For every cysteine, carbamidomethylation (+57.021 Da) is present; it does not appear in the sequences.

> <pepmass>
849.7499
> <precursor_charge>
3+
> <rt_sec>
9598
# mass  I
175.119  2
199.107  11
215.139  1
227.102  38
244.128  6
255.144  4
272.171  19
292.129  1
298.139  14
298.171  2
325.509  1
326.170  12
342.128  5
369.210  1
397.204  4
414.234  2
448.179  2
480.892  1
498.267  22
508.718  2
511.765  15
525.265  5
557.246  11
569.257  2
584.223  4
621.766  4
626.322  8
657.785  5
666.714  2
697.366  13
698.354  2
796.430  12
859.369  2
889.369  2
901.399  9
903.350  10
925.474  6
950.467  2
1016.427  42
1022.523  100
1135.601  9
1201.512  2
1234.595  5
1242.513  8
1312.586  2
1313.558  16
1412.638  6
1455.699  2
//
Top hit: IPDGDAQGFDPEAVLPEVAQPEPR
Posterior probability: 0.98
Not ruled out: none
PTMs: none; Elemental formula: C112H171N29O39; Calculated monoisotopic mass: 2546.2289 Da; Mass error: -0.4 ppm; Taxon: Pseudomonas aeruginosa; Observed mass: 2546.228 Da; Order not shown by the fragments: I1-D3, G4-A6, Q7-F9, P11-E12, P21-E22
Assigned peaks:
175.119,y1
272.171,y2
498.267,y4
626.322,y5
697.366,y6
796.430,y7
925.474,y8
1022.523,y9
511.765,y9²⁺
1135.601,y10
326.170,b3
569.257,b6
901.399,b9
1016.427,b10
1242.513,b12
1313.558,b13
1412.638,b14
255.144,y2-NH3
298.171,a3
199.107,int PE-CO
227.102,int PE
298.139,int PEA
342.128,int DPE
397.204,int PEAV
448.179,int QGFD
525.265,int PEVAQ

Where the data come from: Sample source (organism): Pseudomonas aeruginosa PAO1. Recorded for this sample: material: cells; medium: M9 minimal medium; time: 16 h (mid-log phase). The peptides come from proteins digested with trypsin. Instrument | Q Exactive.